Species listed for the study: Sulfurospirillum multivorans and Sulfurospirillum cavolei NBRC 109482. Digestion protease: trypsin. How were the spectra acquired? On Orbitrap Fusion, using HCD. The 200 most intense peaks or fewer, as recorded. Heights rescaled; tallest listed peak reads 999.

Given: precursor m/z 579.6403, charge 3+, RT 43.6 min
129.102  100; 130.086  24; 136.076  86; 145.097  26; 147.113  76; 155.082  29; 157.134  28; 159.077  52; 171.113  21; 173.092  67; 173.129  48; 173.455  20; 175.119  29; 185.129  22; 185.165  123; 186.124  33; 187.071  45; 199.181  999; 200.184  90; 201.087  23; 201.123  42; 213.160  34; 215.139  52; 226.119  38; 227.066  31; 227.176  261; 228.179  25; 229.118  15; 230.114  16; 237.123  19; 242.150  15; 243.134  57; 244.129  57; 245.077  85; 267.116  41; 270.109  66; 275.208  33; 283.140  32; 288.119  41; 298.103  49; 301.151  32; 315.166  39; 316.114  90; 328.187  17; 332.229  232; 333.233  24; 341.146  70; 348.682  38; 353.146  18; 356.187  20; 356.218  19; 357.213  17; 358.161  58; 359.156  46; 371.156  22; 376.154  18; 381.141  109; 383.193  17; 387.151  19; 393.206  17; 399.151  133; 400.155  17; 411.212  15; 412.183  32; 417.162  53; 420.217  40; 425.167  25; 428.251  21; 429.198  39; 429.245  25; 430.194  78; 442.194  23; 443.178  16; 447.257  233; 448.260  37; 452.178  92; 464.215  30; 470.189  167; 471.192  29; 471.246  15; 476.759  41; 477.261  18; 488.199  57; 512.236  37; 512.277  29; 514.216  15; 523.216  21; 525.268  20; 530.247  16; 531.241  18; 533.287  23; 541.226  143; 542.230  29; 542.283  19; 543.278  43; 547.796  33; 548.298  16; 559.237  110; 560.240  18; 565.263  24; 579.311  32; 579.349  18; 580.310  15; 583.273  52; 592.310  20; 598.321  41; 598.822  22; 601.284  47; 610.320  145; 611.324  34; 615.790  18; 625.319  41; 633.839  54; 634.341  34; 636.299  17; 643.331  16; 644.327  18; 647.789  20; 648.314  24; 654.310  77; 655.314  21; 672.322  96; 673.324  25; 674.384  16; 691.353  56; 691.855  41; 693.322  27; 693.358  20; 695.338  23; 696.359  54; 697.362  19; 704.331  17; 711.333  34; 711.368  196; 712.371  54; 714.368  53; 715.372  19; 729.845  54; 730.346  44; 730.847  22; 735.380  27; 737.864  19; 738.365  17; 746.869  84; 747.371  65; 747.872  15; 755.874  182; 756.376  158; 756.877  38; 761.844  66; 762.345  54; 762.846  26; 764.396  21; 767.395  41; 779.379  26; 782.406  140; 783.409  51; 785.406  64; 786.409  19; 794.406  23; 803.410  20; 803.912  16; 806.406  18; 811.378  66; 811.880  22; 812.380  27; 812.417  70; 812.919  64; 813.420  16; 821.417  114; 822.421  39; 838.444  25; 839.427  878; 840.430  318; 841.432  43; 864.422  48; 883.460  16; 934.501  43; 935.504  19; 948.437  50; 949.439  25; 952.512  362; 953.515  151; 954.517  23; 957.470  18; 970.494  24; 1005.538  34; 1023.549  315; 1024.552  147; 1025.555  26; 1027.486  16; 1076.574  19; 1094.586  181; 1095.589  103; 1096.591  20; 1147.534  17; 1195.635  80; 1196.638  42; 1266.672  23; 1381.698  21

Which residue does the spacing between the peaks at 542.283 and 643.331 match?
The residue mass of threonine (T) is 101.048, which matches the gap of 101.048.

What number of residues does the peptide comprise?
17 amino acid residues.

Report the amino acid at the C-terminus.
It is lysine (K).

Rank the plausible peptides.
1. IIEDATAALGATYN(+0.98)GKK (prob. 0.99)

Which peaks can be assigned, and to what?
129.102 is y1-H2O; 130.086 is y1-NH3; 136.076 is Y immonium; 145.097 is internal AT-CO; 147.113 is y1; 155.082 is internal AT-H2O; 157.134 is internal AL-CO; 159.077 is internal DA-CO; 171.113 is internal LG; 173.092 is internal AT; 185.129 is internal AL; 186.124 is internal GK; 187.071 is internal DA; 199.181 is a2; 200.184 is a2 13C; 215.139 is internal IE-CO; 226.119 is internal ATA-H2O; 227.066 is internal ED-H2O; 227.176 is b2; 228.179 is b2 13C; 230.114 is internal GAT; 242.150 is internal ALG; 243.134 is internal IE; 244.129 is internal ATA; 245.077 is internal ED; 270.109 is internal DAT-H2O; 275.208 is y2; 288.119 is internal DAT; 298.103 is internal EDA-H2O; 301.151 is internal N(+0.98)GK; 315.166 is internal ATAA; 316.114 is internal EDA; 332.229 is y3; 333.233 is y3 13C; 356.187 is y6++; 356.218 is b3; 357.213 is internal TAAL; 358.161 is internal IED; 359.156 is internal DATA; 383.193 is y7-NH3++; 411.212 is y8-H2O++; 417.162 is internal EDAT; 420.217 is y8++; 429.198 is internal IEDA; 429.245 is y4-H2O; 447.257 is y4; 448.260 is y4 13C; 464.215 is internal YN(+0.98)GK; 471.246 is b4; 476.759 is y9++; 477.261 is y9++ 13C; 512.277 is y10++; 542.283 is b5; 547.796 is y11++; 548.298 is y11++ 13C; 598.321 is y12++; 598.822 is y12++ 13C; 610.320 is y5; 611.324 is y5 13C; 625.319 is b6-H2O; 633.839 is y13++; 634.341 is y13++ 13C; 643.331 is b6; 691.353 is y14++; 691.855 is y14++ 13C; 693.358 is y6-H2O; 696.359 is b7-H2O; 697.362 is b7-H2O 13C; 711.368 is y6; 712.371 is y6 13C; 714.368 is b7; 715.372 is b7 13C; 746.869 is y15-H2O++; 747.371 is y15-H2O++ 13C; 747.872 is y15-H2O++ 13C2; 755.874 is y15++; 756.376 is y15++ 13C; 756.877 is y15++ 13C2; 764.396 is y7-H2O; 767.395 is b8-H2O; 782.406 is y7; 783.409 is y7 13C; 785.406 is b8; 786.409 is b8 13C; 803.410 is y16-H2O++; 803.912 is y16-H2O++ 13C; 812.417 is y16++; 812.919 is y16++ 13C; 813.420 is y16++ 13C2; 821.417 is y8-H2O; 822.421 is y8-H2O 13C; 839.427 is y8; 840.430 is y8 13C; 841.432 is y8 13C2; 934.501 is y9-H2O; 935.504 is y9-H2O 13C; 952.512 is y9; 953.515 is y9 13C; 954.517 is y9 13C2; 1005.538 is y10-H2O; 1023.549 is y10; 1024.552 is y10 13C; 1025.555 is y10 13C2; 1076.574 is y11-H2O; 1094.586 is y11; 1095.589 is y11 13C; 1096.591 is y11 13C2; 1195.635 is y12; 1196.638 is y12 13C; 1266.672 is y13; 1381.698 is y14

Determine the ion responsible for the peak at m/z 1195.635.
m/z 1195.635 represents y12, namely the last 12 residues (TAALGATYNGKK), charge 1+.

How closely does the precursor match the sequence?
Calculated m/z 579.6404 implies an error of -0.1 ppm.

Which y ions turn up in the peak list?
y1, y2, y3, y4, y5, y6, y7, y8, y9, y10, y11, y12, y13, y14, y15 and y16.

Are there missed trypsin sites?
The peptide has 1, after K16.